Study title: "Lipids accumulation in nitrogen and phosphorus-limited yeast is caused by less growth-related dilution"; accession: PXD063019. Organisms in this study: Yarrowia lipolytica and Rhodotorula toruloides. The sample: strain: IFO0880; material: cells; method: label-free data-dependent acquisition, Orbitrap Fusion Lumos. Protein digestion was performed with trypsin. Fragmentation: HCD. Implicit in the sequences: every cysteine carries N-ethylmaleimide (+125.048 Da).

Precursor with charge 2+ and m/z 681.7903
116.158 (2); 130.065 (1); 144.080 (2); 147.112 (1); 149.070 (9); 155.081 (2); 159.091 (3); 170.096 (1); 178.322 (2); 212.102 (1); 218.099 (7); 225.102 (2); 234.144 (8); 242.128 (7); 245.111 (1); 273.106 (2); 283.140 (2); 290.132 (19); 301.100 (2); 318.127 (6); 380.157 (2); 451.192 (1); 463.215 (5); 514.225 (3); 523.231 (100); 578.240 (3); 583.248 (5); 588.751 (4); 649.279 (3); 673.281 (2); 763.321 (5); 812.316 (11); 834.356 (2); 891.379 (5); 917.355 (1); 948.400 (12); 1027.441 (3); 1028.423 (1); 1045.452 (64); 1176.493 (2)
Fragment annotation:
* 147.112 = y(1)
* 234.144 = y(2)
* 463.215 = y(5)
* 578.240 = y(6)
* 649.279 = y(7)
* 763.321 = y(8)
* 834.356 = y(9)
* 891.379 = y(10)
* 948.400 = y(11)
* 1045.452 = y(12)
* 523.231 = y(12)^2
* 1176.493 = y(13)
* 588.751 = y(13)^2
* 318.127 = b(2)
* 1027.441 = y(12)-H2O
* 1028.423 = y(12)-NH3
* 514.225 = y(12)-H2O^2
* 290.132 = a(2)
* 673.281 = prec-NH3^2
* 155.081 = internal PG
* 212.102 = internal PGG
* 283.140 = internal PGGA
* 159.091 = W immonium
Matches:
1. WMPGGANADGGDSK	0.99
Formula: C56H83N17O21S
Mass error: -0.7 ppm
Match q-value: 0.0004
Precursor neutral mass: 1361.566 Da
Order taken from the database: G10-D12